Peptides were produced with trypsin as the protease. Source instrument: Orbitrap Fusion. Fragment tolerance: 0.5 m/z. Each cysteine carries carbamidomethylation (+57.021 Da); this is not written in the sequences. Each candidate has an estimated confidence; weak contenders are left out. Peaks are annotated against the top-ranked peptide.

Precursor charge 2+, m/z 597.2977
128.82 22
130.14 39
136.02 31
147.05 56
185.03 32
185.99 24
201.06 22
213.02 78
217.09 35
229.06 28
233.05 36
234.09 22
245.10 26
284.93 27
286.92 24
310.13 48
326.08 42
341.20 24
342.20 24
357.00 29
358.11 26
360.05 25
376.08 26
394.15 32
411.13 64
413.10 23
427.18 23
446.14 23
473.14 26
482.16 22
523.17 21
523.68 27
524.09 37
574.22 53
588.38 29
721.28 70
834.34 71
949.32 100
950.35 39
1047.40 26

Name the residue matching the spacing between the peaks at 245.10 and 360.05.
The distance between the peaks is 114.95, which fits the residue mass of aspartate (D), 115.03.

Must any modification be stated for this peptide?
No, none.

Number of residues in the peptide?
Peptide length = 9 residues.

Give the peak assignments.
136.02  Y immonium
147.05  y1
217.09  a2
245.10  b2
310.13  y2
342.20  b3-H2O
360.05  b3
394.15  y3-NH3
411.13  y3
473.14  b4
523.68  y8++
574.22  y4
588.38  prec-H2O++
721.28  y5
834.34  y6
949.32  y7
950.35  y7 isotope
1047.40  b8

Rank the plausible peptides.
FPDIFYTYK
Probability correct: 99%

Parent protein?
Isoleucine--tRNA ligase (ileS, Q10YK7), residues 910 to 918.